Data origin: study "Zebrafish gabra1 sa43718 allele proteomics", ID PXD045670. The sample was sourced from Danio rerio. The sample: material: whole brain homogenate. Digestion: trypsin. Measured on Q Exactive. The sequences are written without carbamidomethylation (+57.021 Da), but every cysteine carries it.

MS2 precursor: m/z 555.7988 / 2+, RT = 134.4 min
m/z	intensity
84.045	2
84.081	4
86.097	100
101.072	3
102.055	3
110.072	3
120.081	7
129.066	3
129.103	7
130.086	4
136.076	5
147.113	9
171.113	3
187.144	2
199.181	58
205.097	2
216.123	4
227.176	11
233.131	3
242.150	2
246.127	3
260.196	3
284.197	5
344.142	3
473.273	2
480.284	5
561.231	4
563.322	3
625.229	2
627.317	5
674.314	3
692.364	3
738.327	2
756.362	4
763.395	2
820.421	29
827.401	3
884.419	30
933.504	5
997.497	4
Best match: LLGAEM(+15.99)GYLK
Reliability: 0.99
Mods: oxidation on M6
Molecular formula: C50H83N11O15S
Precursor mass error: +3.6 ppm
Share of listed intensity explained: 88%
Protein match: Apolipoprotein Bb, tandem duplicate 1 isoform X1 (apobb.1, A0A8M2B7H0)
Location: 749-758
Taxon: Danio rerio
Neutral mass: 1109.583 Da
Order taken from the database: G7-Y8
Fragment annotation:
84.045	2	imm(E-H2O)
84.081	4	imm(K-NH3)
86.097	100	imm(L/I)
101.072	3	GA-CO internal
102.055	3	imm(E)
110.072	3	unknown
120.081	7	unknown
129.066	3	GA internal
129.103	7	y1-H2O
130.086	4	y1-NH3
136.076	5	imm(Y)
147.113	9	y1
171.113	3	LG internal
187.144	2	unknown
199.181	58	a2
205.097	2	unknown
216.123	4	unknown
227.176	11	b2
233.131	3	unknown
242.150	2	LGA internal
246.127	3	unknown
260.196	3	y2
284.197	5	b3
344.142	3	unknown
473.273	2	unknown
480.284	5	y4
561.231	4	unknown
563.322	3	y5-CH4SO
625.229	2	unknown
627.317	5	y5
674.314	3	unknown
692.364	3	y6-CH4SO
738.327	2	unknown
756.362	4	y6
763.395	2	y7-CH4SO
820.421	29	y8-CH4SO
827.401	3	y7
884.419	30	y8
933.504	5	y9-CH4SO
997.497	4	y9